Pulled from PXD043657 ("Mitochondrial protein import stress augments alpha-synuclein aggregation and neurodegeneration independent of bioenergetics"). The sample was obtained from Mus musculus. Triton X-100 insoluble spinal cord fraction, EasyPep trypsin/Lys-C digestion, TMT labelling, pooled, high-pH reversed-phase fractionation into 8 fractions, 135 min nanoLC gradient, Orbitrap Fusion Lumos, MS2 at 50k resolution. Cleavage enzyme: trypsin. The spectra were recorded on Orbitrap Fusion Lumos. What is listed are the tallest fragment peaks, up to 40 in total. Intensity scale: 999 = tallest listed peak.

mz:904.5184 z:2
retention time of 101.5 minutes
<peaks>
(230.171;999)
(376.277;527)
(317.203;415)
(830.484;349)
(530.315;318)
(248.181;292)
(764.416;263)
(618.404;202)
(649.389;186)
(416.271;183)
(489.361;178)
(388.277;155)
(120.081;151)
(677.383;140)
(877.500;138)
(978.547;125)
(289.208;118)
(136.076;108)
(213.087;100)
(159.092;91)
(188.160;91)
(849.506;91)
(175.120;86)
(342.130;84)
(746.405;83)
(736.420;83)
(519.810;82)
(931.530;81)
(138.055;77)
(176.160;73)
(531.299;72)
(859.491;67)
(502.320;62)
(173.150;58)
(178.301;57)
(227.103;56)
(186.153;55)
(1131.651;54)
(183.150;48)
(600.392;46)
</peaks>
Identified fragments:
376.277: y1+
489.361: y2+
618.404: y3+
830.484: y5+
931.530: y6+
1131.651: y8+
317.203: b1+
416.271: b2+
530.315: b3+
677.383: b4+
764.416: b5+
877.500: b6+
978.547: b7+
600.392: y3-H2O+
859.491: b6-H2O+
289.208: a1+
388.277: a2+
502.320: a3+
649.389: a4+
736.420: a5+
849.506: a6+
213.087: internal PN[Deamidated]
342.130: internal PN[Deamidated]E
120.081: immonium F
230.171: cleaved tag
Best match: [TMT6plex]-SVNFSLTPN[Deamidated]EIK[TMT6plex] [firm]
Modified residues: a TMT 6/10/11-plex tag on the N-terminus, deamidation on N9 and a TMT 6/10/11-plex tag on K12
Monoisotopic mass: 1807.0133 Da
Share of listed intensity explained: 79%
Backbone bonds with an ion: 10 of 11
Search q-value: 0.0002
Protein match: Microtubule-associated protein 1B (Map1b, P14873)
Residues: 1271-1282
Taxon: Mus musculus